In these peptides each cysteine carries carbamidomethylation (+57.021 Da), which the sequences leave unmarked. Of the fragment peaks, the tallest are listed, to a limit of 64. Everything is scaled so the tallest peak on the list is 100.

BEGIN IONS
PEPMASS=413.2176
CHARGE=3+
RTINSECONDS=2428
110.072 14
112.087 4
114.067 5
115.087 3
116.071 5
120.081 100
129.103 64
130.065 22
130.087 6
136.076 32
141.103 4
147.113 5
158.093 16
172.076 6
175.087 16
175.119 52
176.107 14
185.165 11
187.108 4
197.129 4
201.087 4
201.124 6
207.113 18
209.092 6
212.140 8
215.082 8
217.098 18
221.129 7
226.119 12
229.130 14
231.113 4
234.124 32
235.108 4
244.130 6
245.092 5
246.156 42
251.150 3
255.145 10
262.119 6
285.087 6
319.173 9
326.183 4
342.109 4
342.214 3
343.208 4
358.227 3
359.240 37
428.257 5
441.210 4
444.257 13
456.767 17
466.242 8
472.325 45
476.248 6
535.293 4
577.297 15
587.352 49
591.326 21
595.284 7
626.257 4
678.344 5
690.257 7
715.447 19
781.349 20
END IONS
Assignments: y1 +R 175.119; y2 +A 246.156; y3 +I 359.240; y4 +L 472.325; y5 +D 587.352; y6 +K 715.447; y6^2 358.227; y9^3 +GGM[+15.9949] 326.183; b2 +NF 262.119; y1-NH3 158.093; y2-NH3 229.130; y3-NH3 342.214; b2-NH3 245.092; a2 234.124; internal KD 244.130; imm. R-NH3 112.087; imm. F 120.081
Top candidate: NFGGM[+15.9949]KDLIAR
Confidence in the match: 99%
Runners-up: nothing close
Modifications: oxidation on M5
Formula: C53H88N16O16S
Calculated mass: 1236.6285 Da
Precursor mass error: +2.0 ppm
Intensity explained: 48%
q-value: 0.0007
Source protein: Cytochrome P450 2F2 (Cyp2f2, P33267)
Residues: 237-247
Species: Mus musculus
Stretches of unproven order: N1-F2, G3-M5

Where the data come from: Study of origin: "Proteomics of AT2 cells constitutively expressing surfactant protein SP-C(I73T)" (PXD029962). Species of origin: Mus musculus. Sample details: strain: C57BL/6J; material: isolated lung alveolar type 2 cells; genotype: wild type (WT/CreERT). Cleaved with trypsin. Instrument used: Q Exactive HF. Fragmentation used: HCD.